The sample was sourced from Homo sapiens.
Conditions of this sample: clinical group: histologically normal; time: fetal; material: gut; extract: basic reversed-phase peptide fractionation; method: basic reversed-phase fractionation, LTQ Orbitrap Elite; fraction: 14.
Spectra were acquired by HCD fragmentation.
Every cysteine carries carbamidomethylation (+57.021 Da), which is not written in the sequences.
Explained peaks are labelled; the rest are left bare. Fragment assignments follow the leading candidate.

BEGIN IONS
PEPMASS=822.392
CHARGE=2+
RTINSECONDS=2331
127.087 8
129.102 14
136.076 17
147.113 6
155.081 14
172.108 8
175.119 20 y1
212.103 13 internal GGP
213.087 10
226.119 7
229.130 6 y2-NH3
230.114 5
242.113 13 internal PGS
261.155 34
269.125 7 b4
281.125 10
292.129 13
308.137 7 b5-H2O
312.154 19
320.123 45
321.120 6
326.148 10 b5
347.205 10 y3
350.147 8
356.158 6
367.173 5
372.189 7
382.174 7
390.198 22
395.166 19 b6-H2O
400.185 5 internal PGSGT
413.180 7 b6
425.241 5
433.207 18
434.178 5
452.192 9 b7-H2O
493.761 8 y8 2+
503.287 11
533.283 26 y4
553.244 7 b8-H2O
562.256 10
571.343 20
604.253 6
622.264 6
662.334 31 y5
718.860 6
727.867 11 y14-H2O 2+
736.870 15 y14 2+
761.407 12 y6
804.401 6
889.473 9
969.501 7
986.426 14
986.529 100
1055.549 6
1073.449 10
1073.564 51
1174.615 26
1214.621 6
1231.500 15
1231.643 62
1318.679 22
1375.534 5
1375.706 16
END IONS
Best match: GGGPGSGTSPQVEWTAR [0.99]
Modified residues: none | Elemental formula: C69H106N22O25 | Calculated mass: 1642.7699 Da | Share of listed intensity explained: 25% | Bonds covered: 10 of 16 | From protein: Myosin-14 (MYH14, Q7Z406) | Neutral mass: 1642.769 Da